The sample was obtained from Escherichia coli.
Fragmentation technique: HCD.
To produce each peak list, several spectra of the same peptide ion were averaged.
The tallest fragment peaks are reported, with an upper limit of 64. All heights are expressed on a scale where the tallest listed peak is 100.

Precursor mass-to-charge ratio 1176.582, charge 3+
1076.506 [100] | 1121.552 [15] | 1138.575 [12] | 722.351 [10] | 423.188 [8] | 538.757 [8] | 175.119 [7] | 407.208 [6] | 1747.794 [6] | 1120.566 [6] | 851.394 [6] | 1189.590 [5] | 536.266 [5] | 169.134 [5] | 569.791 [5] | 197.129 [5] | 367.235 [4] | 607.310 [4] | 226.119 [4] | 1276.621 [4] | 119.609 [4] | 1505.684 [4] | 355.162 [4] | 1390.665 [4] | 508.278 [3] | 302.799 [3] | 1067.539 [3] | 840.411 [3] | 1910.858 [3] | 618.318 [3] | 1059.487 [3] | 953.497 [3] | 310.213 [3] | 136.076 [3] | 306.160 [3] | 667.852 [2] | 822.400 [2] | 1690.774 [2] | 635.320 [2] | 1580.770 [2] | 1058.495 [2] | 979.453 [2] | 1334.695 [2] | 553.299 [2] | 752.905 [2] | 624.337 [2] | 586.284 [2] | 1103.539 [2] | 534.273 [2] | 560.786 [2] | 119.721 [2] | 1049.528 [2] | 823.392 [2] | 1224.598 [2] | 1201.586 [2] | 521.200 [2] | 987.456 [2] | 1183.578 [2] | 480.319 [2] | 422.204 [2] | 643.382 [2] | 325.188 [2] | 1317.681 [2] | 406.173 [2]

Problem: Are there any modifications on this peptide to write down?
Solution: No modifications to list.

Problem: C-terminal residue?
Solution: The residue is arginine (R).

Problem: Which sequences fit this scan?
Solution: QPVDIATDLNAPVLGLYGGQDNSIPQESVETMR (0.99)

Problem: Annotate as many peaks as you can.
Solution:
- 136.076: immonium Y
- 169.134: PV-CO internal
- 175.119: y1
- 197.129: PV internal
- 226.119: b2
- 306.160: y2
- 310.213: PVL internal
- 325.188: b3
- 355.162: PQE internal
- 367.235: PVLG internal
- 406.173: YGGQ internal
- 407.208: y3
- 422.204: b4-H2O
- 423.188: b4-NH3
- 480.319: PVLGL internal
- 538.757: y9^2
- 553.299: b5
- 607.310: b6-NH3
- 624.337: b6
- 635.320: y5
- 643.382: PVLGLY internal
- 722.351: y6
- 822.400: b8-H2O
- 823.392: b8-NH3
- 840.411: b8
- 851.394: y7
- 953.497: b9
- 979.453: y8
- 1049.528: b10-H2O
- 1058.495: y9-H2O
- 1059.487: y9-NH3
- 1067.539: b10
- 1076.506: y9
- 1120.566: b11-H2O
- 1121.552: b11-NH3
- 1138.575: b11
- 1189.590: y10
- 1276.621: y11
- 1317.681: b13-NH3
- 1334.695: b13
- 1390.665: y12
- 1505.684: y13
- 1690.774: y15
- 1747.794: y16
- 1910.858: y17

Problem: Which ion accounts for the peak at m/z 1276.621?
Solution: The ion y11 accounts for m/z 1276.621: the last 11 residues (SIPQESVETMR), charge 1+.

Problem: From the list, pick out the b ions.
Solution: b2, b3, b5, b6, b8, b9, b10, b11 and b13.

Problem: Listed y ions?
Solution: y1, y2, y3, y5, y6, y7, y8, y9, y10, y11, y12, y13, y15, y16 and y17.